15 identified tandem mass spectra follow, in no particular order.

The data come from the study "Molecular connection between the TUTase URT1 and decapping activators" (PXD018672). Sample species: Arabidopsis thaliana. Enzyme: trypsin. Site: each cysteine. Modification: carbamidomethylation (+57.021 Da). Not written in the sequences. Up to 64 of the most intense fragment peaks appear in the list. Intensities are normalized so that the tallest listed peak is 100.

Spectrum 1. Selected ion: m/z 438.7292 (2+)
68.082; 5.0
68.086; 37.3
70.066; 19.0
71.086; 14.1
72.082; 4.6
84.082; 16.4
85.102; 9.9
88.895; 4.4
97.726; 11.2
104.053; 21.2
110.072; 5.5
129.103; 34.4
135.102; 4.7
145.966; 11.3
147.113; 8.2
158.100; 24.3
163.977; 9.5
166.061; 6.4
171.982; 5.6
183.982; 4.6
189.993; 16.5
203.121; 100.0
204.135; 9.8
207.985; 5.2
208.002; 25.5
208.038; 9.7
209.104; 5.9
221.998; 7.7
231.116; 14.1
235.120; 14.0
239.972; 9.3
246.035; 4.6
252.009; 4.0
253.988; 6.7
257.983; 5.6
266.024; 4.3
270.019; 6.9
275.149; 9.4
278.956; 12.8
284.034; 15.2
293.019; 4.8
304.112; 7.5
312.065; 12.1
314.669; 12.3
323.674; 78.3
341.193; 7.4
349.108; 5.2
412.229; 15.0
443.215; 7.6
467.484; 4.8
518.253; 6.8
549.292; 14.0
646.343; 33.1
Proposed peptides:
1. MVPHAHGK 99%
Theoretical neutral mass: 875.4436 Da
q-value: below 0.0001
Observed mass: 875.444 Da
Fragment annotation: a2 203.121, y6++ 323.674, y1-H2O 129.103, y6 646.343, imm M 104.053, imm P 70.066, imm K-NH3 84.082, y4 412.229, b2 231.116, PH internal 235.120, y5 549.292, y2 204.135, y5++ 275.149, y1 147.113, PHAH internal 443.215, y3 341.193, b5-H2O 518.253, HA internal 209.104, imm H 110.072, imm V 72.082

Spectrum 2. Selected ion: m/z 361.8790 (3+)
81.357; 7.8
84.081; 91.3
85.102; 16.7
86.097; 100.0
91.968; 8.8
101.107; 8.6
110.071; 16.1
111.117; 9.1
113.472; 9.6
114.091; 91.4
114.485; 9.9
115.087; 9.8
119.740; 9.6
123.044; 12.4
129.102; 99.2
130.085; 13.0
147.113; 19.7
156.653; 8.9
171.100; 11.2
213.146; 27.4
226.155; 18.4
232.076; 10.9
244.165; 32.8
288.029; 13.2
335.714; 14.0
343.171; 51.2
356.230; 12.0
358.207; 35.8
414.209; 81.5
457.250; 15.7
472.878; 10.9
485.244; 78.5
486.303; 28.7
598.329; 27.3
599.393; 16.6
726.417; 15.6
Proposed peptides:
1. RADAALKNPK 99%
Theoretical neutral mass: 1082.6196 Da
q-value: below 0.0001
Observed mass: 1082.615 Da
Fragment annotation: imm L/I 86.097, y1-H2O 129.102, imm K-NH3 84.081, b4 414.209, b5 485.244, b3 343.171, y3 358.207, y2 244.165, y4 486.303, b6 598.329, y1 147.113, y2-H2O 226.155, y5 599.393, a5 457.250, b7 726.417, y6++ 335.714, y1-NH3 130.085, LKN internal 356.230, imm K 101.107

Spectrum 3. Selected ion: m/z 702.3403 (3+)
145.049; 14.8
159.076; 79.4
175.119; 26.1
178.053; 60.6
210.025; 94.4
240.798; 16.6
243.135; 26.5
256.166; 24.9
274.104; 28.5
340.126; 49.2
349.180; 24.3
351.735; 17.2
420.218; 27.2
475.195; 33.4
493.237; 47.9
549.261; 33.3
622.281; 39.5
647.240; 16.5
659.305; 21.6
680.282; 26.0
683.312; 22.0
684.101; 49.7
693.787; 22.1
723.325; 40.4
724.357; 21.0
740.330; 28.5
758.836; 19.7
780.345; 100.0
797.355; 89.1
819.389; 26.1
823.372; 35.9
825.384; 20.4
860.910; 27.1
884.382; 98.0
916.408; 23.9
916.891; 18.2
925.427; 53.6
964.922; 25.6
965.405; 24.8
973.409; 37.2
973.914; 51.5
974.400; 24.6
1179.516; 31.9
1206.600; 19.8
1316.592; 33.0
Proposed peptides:
1. AALEASDKKDQEGNVEASSR 90%
Theoretical neutral mass: 2104.0033 Da
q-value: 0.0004
Observed mass: 2103.999 Da
Fragment annotation: y17++ 925.427, y5 549.261, y4 420.218, y16++ 860.910, y1 175.119, y8 819.389, b3 256.166, y3 349.180, y17-H2O++ 916.408, y13++ 724.357, y15++ 825.384

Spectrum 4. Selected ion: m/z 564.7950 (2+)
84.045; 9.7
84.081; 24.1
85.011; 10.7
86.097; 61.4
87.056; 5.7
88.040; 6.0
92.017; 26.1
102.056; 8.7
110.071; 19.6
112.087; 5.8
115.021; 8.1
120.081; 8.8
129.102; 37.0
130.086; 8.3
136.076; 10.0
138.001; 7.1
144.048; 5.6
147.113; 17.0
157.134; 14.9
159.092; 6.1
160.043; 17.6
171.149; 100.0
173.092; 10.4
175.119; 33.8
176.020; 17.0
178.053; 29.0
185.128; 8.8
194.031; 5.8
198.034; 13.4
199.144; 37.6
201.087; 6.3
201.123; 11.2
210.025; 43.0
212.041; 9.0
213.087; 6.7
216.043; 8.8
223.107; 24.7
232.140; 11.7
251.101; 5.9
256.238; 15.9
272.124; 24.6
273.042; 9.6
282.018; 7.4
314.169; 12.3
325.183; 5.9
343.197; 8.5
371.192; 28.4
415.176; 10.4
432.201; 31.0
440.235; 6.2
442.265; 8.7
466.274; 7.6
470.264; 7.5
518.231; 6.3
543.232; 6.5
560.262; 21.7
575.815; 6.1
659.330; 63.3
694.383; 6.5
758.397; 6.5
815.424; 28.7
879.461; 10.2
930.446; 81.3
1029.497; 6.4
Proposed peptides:
1. VVDGVVQPCR 99%
Theoretical neutral mass: 1127.5757 Da
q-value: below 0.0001
Observed mass: 1127.575 Da
Fragment annotation: a2 171.149, y8 930.446, y5 659.330, b2 199.144, y1 175.119, y3 432.201, y7 815.424, b4 371.192, VDG internal 272.124, y4 560.262, b3 314.169, y3-NH3 415.176, imm Q-NH3 84.045, a5 442.265, a4 343.197, b5 470.264, y4-NH3 543.232, y6 758.397, imm D 88.040, imm R-NH3 112.087

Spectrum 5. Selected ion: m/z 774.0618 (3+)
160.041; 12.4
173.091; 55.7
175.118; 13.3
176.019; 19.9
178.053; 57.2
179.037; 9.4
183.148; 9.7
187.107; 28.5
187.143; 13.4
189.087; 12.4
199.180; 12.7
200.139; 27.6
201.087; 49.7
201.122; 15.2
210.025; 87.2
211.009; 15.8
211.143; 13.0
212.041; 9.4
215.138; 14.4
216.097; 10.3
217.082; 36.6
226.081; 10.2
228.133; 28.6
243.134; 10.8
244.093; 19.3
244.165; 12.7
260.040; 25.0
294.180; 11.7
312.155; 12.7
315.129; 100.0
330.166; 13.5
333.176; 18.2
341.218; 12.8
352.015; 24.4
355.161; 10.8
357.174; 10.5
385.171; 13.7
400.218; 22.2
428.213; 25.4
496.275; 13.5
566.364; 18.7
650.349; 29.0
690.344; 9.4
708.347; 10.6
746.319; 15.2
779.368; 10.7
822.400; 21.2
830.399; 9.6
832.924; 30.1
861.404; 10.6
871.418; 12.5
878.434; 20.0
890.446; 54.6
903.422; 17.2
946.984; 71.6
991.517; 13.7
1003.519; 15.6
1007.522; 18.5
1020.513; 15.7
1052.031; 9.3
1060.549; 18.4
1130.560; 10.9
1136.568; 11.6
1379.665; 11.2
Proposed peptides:
1. AENLLDTLADKEGKGDGFLGEK 99%
Theoretical neutral mass: 2319.1594 Da
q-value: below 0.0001
Observed mass: 2319.164 Da
Fragment annotation: b3 315.129, y18++ 946.984, a2 173.091, y17++ 890.446, b2 201.087, y16++ 832.924, y6 650.349, b4 428.213, a4 400.218, y8 822.400, y10 1007.522, y20++ 1060.549, y3 333.176, y19++ 1003.519, LDT internal 330.166, NLL internal 341.218, LDT-H2O internal 312.155, y11 1136.568, y13 1379.665, ENL internal 357.174, y13++ 690.344, y20-NH3++ 1052.031

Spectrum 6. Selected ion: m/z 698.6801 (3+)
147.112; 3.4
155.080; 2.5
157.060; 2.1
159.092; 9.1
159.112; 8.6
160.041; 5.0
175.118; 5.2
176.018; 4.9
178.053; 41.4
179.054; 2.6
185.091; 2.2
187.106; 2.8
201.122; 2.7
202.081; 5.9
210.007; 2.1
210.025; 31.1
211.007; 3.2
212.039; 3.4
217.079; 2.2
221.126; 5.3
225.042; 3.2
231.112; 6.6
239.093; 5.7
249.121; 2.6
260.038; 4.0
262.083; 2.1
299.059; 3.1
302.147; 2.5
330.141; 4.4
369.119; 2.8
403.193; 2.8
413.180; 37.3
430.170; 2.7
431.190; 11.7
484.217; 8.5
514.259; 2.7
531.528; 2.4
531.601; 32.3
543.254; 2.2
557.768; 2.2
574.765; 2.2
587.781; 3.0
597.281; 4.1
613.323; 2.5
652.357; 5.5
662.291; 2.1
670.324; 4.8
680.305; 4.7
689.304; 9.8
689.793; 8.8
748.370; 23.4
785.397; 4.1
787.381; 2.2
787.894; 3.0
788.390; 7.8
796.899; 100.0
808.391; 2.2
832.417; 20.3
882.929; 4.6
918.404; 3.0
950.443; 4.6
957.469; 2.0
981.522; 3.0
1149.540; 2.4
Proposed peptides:
1. [-17.0265]-QAFTAPPENVRDHVMAATR 90%
Theoretical neutral mass: 2093.0113 Da
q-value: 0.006
Observed mass: 2093.018 Da
Fragment annotation: y14++ 796.899, b4-H2O 413.180, y13++ 748.370, y15++ 832.417, b4 431.190, b5-H2O 484.217, y14-NH3++ 788.390, FT-H2O internal 231.112, FT-CO internal 221.126, y1 175.118, y16++ 882.929, b3 330.141, y7 785.397, y14-H2O++ 787.894, a4 403.193, FT internal 249.121, a2 155.080, a3 302.147

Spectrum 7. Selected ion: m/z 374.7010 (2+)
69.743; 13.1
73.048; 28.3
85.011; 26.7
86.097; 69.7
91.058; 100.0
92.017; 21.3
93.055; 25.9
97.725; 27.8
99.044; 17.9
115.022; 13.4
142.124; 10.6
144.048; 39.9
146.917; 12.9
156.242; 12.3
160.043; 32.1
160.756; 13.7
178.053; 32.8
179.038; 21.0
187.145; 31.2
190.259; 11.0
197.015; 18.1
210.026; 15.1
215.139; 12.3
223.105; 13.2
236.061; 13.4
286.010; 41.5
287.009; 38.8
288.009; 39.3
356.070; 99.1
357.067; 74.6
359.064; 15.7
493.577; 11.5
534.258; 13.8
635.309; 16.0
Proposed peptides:
1. ITSSGQR 90%
Theoretical neutral mass: 747.3875 Da
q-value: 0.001
Observed mass: 747.387 Da
Fragment annotation: imm L/I 86.097, a2 187.145, y6 635.309, y5 534.258, b2 215.139

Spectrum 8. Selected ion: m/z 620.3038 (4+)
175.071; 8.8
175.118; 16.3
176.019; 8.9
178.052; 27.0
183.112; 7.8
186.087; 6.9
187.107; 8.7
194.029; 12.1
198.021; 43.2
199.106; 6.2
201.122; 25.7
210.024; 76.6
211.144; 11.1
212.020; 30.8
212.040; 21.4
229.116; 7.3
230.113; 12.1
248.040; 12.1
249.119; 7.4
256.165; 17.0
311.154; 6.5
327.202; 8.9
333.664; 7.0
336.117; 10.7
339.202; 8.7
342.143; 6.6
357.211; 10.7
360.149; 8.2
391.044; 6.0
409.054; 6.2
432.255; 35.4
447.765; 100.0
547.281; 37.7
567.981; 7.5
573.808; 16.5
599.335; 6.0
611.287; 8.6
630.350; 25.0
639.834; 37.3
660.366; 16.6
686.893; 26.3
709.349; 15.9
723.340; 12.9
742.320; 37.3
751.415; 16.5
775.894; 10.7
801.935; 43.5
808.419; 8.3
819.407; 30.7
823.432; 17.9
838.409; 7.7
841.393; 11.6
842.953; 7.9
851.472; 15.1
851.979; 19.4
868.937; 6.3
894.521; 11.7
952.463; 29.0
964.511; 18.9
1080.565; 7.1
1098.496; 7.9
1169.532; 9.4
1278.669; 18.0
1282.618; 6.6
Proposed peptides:
1. FKDGYMVSSGQPTKEYIDSAVR 99%
Theoretical neutral mass: 2477.1897 Da
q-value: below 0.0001
From protein: Small ribosomal subunit protein uS3y (RPS3B, Q9M339)
Protein positions: 152-173
Observed mass: 2477.186 Da
Fragment annotation: y5 547.281, b6 742.320, y11++ 639.834, y4 432.255, y15++ 819.407, y8 952.463, y11 1278.669, y7 823.432, y6 660.366, y1 175.118, b7 841.393, y14++ 775.894, DGY internal 336.117, PTK internal 327.202, b5 611.287, SSGQ internal 360.149, y9 1080.565, y16++ 868.937

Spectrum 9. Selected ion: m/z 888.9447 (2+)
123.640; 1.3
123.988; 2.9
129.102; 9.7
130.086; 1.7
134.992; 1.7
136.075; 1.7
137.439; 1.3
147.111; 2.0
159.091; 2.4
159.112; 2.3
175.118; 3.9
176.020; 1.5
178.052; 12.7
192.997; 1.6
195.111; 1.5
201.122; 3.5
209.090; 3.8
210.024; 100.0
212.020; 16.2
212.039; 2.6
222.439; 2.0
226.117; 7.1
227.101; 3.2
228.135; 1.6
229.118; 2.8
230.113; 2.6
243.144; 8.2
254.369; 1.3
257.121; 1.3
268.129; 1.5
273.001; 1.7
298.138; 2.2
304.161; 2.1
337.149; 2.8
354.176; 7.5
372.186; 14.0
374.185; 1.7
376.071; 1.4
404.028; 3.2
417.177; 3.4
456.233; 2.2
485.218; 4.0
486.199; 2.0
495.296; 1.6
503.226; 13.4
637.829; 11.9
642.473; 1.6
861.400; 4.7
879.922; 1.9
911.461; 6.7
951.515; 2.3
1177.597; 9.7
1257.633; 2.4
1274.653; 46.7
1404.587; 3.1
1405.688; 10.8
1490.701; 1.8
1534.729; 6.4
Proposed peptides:
1. NKEMPPEYAAVMIQR 90%
Theoretical neutral mass: 1775.8699 Da
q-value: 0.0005
Observed mass: 1775.875 Da
Fragment annotation: y11 1274.653, b3 372.186, b4 503.226, y11++ 637.829, y12 1405.688, y10 1177.597, b2 243.144, b3-H2O 354.176, b2-NH3 226.117, y13 1534.729, b4-H2O 485.218, y1 175.118, PE-H2O internal 209.090, PE internal 227.101, y11-NH3 1257.633, b4-NH3 486.199, imm Y 136.075, PP internal 195.111

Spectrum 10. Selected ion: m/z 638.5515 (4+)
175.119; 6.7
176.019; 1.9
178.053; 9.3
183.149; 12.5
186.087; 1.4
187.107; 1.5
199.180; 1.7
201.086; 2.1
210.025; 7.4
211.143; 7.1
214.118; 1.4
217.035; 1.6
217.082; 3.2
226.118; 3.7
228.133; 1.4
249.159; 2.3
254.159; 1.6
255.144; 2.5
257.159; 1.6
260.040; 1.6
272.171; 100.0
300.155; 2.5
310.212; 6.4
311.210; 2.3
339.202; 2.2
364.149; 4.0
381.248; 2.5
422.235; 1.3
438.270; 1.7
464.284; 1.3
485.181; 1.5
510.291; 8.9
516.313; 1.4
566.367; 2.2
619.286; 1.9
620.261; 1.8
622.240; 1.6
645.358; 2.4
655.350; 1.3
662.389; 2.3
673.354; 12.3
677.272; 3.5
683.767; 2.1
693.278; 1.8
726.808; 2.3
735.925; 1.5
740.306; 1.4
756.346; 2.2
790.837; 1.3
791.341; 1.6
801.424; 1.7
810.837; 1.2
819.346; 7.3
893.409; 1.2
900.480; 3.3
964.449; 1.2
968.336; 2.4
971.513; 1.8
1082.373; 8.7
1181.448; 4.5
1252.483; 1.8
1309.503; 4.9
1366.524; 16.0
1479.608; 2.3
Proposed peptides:
1. GAPIVAEYLGGAVNCDAHHMTDPR 99%
Theoretical neutral mass: 2550.1744 Da
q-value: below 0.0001
Observed mass: 2550.177 Da
Fragment annotation: y2 272.171, PI-CO internal 183.149, PIVAEY internal 673.354, PIVAE internal 510.291, y15++ 819.346, PI internal 211.143, y1 175.119, PIV internal 310.212, AEY internal 364.149, b3 226.118, y11++ 677.272, TD internal 217.082, APIV internal 381.248, y2-NH3 255.144, VAE internal 300.155, a4 311.210, y12++ 726.808, b4 339.202, y6 756.346, AE internal 201.086, y5 619.286, b10 971.513, b5 438.270, y2-H2O 254.159, y14++ isotope 791.341, HMTD internal 485.181, VN internal 214.118, LGG internal 228.133, GGA internal 186.087, y14++ 790.837, y8 964.449, y15-NH3++ 810.837, y7 893.409

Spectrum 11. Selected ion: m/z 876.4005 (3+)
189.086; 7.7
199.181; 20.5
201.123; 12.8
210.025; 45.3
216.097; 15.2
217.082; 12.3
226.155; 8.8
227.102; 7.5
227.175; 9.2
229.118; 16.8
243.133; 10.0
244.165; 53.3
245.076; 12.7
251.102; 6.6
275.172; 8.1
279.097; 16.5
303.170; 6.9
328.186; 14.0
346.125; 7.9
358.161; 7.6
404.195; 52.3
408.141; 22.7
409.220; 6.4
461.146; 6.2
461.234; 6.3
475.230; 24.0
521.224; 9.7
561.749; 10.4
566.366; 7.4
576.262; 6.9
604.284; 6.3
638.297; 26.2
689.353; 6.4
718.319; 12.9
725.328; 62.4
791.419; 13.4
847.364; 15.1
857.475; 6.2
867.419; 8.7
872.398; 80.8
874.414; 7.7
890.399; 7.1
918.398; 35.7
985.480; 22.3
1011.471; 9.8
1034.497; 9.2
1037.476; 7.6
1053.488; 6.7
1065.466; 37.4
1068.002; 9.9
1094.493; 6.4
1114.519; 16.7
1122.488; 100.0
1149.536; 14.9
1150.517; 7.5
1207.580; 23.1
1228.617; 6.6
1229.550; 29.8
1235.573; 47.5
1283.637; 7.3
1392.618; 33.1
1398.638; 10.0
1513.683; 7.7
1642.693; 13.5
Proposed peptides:
1. MLRSDDEAFGIYDELFSYACPK 99%
Theoretical neutral mass: 2626.1720 Da
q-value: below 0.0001
Observed mass: 2626.180 Da
Fragment annotation: b10 1122.488, y7 872.398, y6 725.328, y2 244.165, y3 404.195, b11 1235.573, b9 1065.466, b8 918.398, y11 1392.618, y10 1229.550, y5 638.297, y4 475.230, a11 1207.580, YDE internal 408.141, y8 985.480, y9 1114.519, YD internal 279.097, b7 847.364, b14 1642.693, b6 718.319, b3++ 201.123, DE internal 245.076, DE-CO internal 217.082, b10++ 561.749, EL internal 243.133, b12 1398.638, IYDE internal 521.224, y2-H2O 226.155, DEL internal 358.161, a9 1037.476, a8 890.399, SY internal 251.102, a10 1094.493

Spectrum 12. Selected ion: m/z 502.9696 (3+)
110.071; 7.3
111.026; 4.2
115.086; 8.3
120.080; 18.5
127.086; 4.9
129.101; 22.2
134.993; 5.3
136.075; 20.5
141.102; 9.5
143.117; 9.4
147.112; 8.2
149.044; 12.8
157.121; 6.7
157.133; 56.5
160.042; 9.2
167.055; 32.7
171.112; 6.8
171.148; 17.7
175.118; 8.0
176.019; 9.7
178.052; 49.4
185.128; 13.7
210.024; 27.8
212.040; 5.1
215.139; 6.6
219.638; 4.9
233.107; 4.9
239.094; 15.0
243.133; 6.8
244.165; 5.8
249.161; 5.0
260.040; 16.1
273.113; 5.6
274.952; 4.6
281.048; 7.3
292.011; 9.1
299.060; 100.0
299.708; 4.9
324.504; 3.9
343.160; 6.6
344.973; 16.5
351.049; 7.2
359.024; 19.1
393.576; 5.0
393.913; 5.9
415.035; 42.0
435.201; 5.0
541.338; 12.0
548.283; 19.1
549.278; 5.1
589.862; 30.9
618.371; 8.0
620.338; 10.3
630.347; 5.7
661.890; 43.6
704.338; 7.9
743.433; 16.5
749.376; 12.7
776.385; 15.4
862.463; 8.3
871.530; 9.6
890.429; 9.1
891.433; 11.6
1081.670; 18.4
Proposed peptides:
1. AISGPPLKLQEVVR 99%
Theoretical neutral mass: 1505.8930 Da
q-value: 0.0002
Observed mass: 1505.887 Da
Fragment annotation: a2 157.133, y12++ 661.890, y10++ 589.862, y9 1081.670, y6 743.433, b2 185.128, y9++ 541.338, y7 871.530, y11++ 618.371, y1 175.118, a3 244.165, y5 630.347

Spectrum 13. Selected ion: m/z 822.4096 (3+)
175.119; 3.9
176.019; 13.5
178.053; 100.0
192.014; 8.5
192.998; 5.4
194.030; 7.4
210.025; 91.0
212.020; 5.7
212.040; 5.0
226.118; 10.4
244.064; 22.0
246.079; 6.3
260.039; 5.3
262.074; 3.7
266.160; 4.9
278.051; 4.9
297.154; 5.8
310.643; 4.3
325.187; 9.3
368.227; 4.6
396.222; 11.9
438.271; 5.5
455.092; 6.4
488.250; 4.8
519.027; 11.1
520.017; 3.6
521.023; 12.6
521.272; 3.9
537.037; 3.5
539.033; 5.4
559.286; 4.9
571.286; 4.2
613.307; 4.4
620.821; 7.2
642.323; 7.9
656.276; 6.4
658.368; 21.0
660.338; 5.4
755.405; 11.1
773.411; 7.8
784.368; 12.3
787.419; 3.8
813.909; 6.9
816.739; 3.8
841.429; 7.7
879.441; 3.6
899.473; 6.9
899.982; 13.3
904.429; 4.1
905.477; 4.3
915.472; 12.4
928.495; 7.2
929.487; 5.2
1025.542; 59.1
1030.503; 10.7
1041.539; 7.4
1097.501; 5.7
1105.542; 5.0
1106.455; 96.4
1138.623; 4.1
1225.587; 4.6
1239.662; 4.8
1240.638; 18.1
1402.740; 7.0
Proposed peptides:
1. FGNAEHKPTDKPLDQEPMLAAR 90%
Theoretical neutral mass: 2464.2169 Da
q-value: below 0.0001
Observed mass: 2464.207 Da
Fragment annotation: y6 658.368, y11 1240.638, y8 915.472, b7 784.368, y9 1030.503, y15++ 841.429, y11++ 620.821, b6 656.276, b10 1097.501, b11 1225.587, b11++ 613.307, y16++ 905.477, b16++ 904.429, y1 175.119, precursor-NH3+++ 816.739, y7 787.419

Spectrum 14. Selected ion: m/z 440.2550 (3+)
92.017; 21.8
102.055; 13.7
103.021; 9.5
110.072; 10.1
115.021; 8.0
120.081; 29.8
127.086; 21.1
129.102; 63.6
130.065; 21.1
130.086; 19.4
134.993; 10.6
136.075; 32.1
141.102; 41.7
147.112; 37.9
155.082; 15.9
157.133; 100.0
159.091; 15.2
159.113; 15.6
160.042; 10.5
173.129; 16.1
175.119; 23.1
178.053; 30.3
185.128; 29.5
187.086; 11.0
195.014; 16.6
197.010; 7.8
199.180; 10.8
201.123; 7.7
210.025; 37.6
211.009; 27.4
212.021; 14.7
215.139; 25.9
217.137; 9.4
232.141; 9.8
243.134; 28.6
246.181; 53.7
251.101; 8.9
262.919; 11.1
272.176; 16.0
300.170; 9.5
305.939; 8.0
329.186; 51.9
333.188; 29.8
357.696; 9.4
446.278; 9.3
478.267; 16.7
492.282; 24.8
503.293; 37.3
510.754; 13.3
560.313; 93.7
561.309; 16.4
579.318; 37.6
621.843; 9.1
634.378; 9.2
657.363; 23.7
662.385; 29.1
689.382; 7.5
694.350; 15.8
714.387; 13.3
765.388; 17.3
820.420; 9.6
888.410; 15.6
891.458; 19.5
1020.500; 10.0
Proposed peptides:
1. KLSYLGPGGLTGR 99%
Theoretical neutral mass: 1317.7405 Da
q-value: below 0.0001
Observed mass: 1317.743 Da
Fragment annotation: y6 560.313, y7++ 329.186, y5 503.293, imm Y 136.075, y3 333.188, b6 662.385, b4 492.282, y7 657.363, y1 175.119, y8 714.387, y2 232.141, y8++ 357.696, y4 446.278

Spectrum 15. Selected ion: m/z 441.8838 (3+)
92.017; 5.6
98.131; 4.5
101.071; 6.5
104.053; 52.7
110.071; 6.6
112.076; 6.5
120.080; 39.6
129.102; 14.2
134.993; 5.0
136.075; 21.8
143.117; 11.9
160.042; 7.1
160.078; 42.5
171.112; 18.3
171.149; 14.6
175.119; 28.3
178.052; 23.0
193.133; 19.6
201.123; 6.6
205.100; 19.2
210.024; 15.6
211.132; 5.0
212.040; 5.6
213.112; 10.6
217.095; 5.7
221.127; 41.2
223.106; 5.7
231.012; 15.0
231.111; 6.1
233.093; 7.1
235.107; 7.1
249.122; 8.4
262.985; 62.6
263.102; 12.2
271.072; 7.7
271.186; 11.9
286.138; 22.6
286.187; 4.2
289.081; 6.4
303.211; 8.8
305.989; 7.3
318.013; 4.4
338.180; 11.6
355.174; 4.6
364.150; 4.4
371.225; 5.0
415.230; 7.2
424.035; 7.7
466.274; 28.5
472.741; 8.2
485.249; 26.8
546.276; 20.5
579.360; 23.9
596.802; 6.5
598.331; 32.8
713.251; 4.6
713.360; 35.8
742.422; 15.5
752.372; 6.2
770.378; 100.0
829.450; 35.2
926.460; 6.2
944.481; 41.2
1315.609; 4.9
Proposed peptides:
1. MTFDSYLYKR 99%
Theoretical neutral mass: 1322.6329 Da
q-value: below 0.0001
From protein: Geranylgeranyl diphosphate reductase, chloroplastic (CHLP, Q9CA67)
Protein positions: 423-432
Observed mass: 1322.630 Da
Fragment annotation: imm M 104.053, y7 944.481, imm F 120.080, y6 829.450, y3 466.274, y1 175.119, y4 579.360, imm Y 136.075, y8++ 546.276, a2 205.100, y5 742.422, y2 303.211, y7++ 472.741, y6++ 415.230, b2 233.093, y9++ 596.802, y7-H2O 926.460, TFD internal 364.150, y2-NH3 286.187